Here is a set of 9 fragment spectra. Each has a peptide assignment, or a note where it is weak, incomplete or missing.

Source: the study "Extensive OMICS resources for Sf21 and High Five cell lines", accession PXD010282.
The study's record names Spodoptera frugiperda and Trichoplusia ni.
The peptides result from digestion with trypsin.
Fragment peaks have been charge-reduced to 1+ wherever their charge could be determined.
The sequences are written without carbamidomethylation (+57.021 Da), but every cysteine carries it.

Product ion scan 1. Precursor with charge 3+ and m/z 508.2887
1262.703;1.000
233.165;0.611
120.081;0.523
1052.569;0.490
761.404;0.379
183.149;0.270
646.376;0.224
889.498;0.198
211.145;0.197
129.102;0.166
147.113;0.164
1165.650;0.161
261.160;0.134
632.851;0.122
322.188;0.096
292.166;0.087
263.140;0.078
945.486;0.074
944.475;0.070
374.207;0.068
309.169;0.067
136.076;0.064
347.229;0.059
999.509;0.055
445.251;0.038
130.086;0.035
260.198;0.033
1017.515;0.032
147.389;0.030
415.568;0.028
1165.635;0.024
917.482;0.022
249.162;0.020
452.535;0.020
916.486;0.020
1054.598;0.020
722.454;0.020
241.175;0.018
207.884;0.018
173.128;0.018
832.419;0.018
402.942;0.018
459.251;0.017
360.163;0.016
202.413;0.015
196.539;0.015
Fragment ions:
immonium F	120.081
y1-H2O	129.102
y1-NH3	130.086
immonium Y	136.076
y1	147.113
internal LP-CO	183.149
internal LP	211.145
a2	233.165
b2	261.160
internal YK	292.166
y3	347.229
internal PLY	374.207
y8(2+)	445.251
y4-NH3	459.251
y6	646.376
y7	761.404
y8	889.498
b8-H2O	916.486
b8-NH3	917.482
y9	1052.569
y10	1165.650
y11	1262.703
Sequences that fit:
1) FLPLYKN(deam)GLETVK 99%
Formula: C73H115N15O20
Precursor mass error: -0.0 ppm
Explained intensity: 84%
Backbone bonds with an ion: 8 of 12
Residues whose order the peaks leave open: F1-L2, G8-E10, T11-V12

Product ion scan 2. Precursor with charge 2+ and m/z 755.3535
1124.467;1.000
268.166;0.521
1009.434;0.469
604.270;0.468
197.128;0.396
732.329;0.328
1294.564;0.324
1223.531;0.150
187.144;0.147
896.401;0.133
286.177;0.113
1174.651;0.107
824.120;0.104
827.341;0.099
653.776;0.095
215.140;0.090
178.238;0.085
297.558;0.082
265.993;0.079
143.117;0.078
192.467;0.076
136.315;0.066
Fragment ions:
a2	187.144
b2-H2O	197.128
b2	215.140
b3-H2O	268.166
b3	286.177
y5	604.270
y6	732.329
y8	1009.434
y9	1124.467
y10	1223.531
y11	1294.564
Sequences that fit:
1) ITAVDNYQGEENR selected as M+1 99%
Formula: C62H97N19O25
Explained intensity: 80%
Backbone bonds with an ion: 6 of 12
Residues whose order the peaks leave open: I1-T2, N6-Y7, G9-R13

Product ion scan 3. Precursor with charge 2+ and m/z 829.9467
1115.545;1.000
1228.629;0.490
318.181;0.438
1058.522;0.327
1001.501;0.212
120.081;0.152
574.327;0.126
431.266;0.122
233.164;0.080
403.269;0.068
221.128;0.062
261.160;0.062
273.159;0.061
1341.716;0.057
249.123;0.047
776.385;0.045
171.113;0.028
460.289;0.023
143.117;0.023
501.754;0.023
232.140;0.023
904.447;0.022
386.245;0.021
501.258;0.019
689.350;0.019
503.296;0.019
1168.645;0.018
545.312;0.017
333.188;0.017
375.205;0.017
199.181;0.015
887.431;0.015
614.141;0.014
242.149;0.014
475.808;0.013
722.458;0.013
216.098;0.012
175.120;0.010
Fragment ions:
immonium F	120.081
a2	143.117
b2	171.113
y1	175.120
internal QS	216.098
y2	232.140
internal LF-CO	233.164
internal AGL	242.149
internal LF	261.160
b3	318.181
y3	333.188
a4	403.269
b4	431.266
y10(2+)	501.258
y5	503.296
y6	574.327
y7	689.350
y8	776.385
y9-NH3	887.431
y9	904.447
y10	1001.501
y11	1058.522
y12	1115.545
y13	1228.629
y14	1341.716
Sequences that fit:
1) GLFIIGGPQSDAGLTGR 99%
Formula: C73H119N21O23
Precursor mass error: +0.0 ppm
Explained intensity: 91%
Backbone bonds with an ion: 14 of 16
Residues whose order the peaks leave open: G1-L2, G13-L14

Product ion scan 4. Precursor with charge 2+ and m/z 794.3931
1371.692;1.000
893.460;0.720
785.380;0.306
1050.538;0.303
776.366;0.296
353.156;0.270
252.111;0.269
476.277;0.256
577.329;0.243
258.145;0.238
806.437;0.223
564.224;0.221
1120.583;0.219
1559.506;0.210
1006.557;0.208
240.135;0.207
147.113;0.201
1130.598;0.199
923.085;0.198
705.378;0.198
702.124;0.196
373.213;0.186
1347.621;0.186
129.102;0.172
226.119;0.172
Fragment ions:
y1-H2O	129.102
y1	147.113
internal NH	252.111
y2-H2O	258.145
b3	353.156
y4	476.277
b5-NH3	564.224
y5	577.329
y6	705.378
prec-NH3(2+)	785.380
y7	806.437
y8	893.460
y9	1006.557
y10	1120.583
y12	1371.692
Sequences that fit:
1) TNHNNISTQTSLEK selected as M+1 99%
Formula: C64H107N21O26
Explained intensity: 69%
Backbone bonds with an ion: 10 of 13
Residues whose order the peaks leave open: T1-N2, S11-E13

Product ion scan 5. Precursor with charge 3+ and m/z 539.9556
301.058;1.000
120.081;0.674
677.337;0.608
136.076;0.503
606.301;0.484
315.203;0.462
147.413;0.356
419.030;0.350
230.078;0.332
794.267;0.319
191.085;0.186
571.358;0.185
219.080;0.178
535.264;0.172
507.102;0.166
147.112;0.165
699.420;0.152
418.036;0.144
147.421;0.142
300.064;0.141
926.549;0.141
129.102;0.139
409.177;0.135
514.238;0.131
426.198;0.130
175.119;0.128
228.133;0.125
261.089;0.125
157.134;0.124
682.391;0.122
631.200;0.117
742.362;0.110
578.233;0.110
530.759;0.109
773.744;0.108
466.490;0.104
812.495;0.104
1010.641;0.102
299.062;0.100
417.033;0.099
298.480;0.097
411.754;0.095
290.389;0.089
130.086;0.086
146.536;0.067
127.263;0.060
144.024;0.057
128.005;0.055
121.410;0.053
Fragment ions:
y1-H2O	129.102
y1-NH3	130.086
y1	147.112
a2	191.085
b2	219.080
y3	315.203
b5-CH4SO	514.238
y5	571.358
b5	578.233
y6-NH3	682.391
y6	699.420
y7	812.495
y8	926.549
Sequences that fit:
1) M(ox)AMEVLNLQQKPAK selected as M+1 90%
2) MAM(ox)EVLNLQQKPAK selected as M+1 5%
The fragments leave the site open.
Formula: C69H121N19O21S2
Explained intensity: 22%
Backbone bonds with an ion: 8 of 13
Residues whose order the peaks leave open: M1-A2, M3-V5, Q10-K11, P12-A13

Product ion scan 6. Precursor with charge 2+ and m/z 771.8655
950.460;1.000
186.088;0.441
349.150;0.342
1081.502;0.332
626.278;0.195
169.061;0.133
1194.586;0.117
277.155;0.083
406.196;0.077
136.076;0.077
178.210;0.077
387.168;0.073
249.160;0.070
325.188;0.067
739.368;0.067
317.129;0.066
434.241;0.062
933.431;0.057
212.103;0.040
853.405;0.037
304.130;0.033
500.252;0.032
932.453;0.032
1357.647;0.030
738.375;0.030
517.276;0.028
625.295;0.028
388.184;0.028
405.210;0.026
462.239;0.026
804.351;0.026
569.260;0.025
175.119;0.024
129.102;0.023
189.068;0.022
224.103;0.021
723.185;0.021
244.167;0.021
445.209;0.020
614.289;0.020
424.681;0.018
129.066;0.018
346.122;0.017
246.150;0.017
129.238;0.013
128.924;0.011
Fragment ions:
y1-H2O	129.102
immonium Y	136.076
b2-NH3	169.061
b2	186.088
internal PN	212.103
internal YL-CO	249.160
internal YL	277.155
internal PNI	325.188
b3	349.150
y4-H2O	388.184
y4	406.196
a4	434.241
b4-NH3	445.209
b4	462.239
y5	569.260
y6	626.278
y7	739.368
y8	853.405
y9-H2O	932.453
y9-NH3	933.431
y9	950.460
y10	1081.502
y11	1194.586
y12	1357.647
Sequences that fit:
1) GQYLMPNIGYGSN(deam)K 95%
Formula: C68H103N17O22S
Precursor mass error: -1.3 ppm
Explained intensity: 84%
Backbone bonds with an ion: 9 of 13
Residues whose order the peaks leave open: G1-Q2, G11-K14

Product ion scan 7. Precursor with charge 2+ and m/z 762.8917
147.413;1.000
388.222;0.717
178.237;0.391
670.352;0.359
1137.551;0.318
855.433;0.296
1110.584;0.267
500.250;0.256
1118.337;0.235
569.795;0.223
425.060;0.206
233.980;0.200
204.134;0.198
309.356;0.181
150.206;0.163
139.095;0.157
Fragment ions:
y2	204.134
y4	388.222
b4	500.250
y7	670.352
b7	855.433
b10	1137.551
Sequences that fit:
1) RLDN(deam)NIQPNAPSGK 80%

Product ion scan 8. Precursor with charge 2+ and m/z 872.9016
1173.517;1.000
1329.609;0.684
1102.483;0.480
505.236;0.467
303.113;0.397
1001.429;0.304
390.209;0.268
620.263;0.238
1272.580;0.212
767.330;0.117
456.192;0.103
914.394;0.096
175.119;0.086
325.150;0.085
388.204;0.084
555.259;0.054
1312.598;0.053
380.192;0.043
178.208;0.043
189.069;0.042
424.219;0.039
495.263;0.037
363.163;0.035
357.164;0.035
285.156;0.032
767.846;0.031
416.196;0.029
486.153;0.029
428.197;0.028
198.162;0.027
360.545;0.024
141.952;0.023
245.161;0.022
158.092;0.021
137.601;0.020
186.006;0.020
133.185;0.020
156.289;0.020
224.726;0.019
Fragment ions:
y1-NH3	158.092
y1	175.119
b2	189.069
internal GNL	285.156
b3	303.113
a4	388.204
y3	390.209
b4	416.196
b5-NH3	456.192
y4	505.236
b6-NH3	555.259
y5	620.263
y6	767.330
y7	914.394
y8	1001.429
y9	1102.483
y10	1173.517
y11	1272.580
y12	1329.609
Sequences that fit:
1) MGNLGVATSFFN(deam)DTNR 98%
Formula: C74H113N21O26S
Precursor mass error: +0.0 ppm
Explained intensity: 88%
Backbone bonds with an ion: 13 of 15
Residues whose order the peaks leave open: M1-G2, T14-N15

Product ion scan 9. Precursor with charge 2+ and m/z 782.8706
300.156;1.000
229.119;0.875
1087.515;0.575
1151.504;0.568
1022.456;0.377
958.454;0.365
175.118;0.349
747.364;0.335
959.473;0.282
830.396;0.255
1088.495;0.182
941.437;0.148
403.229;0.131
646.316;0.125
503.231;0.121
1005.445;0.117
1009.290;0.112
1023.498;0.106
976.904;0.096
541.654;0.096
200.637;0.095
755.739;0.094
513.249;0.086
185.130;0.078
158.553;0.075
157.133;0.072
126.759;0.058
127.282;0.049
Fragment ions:
internal AL-CO	157.133
y1	175.118
internal AL	185.130
b2	229.119
b3	300.156
y3	403.229
y5	646.316
y6	747.364
y7-CH4SO	830.396
y8-CH4SO	958.454
y8	1022.456
y9	1151.504
Sequences that fit:
1) LDALEQM(ox)TQDLDR selected as M+1 99%
Formula: C63H106N18O26S
Explained intensity: 66%
Backbone bonds with an ion: 8 of 12
Residues whose order the peaks leave open: L1-D2, Q6-M7, Q9-D10, L11-D12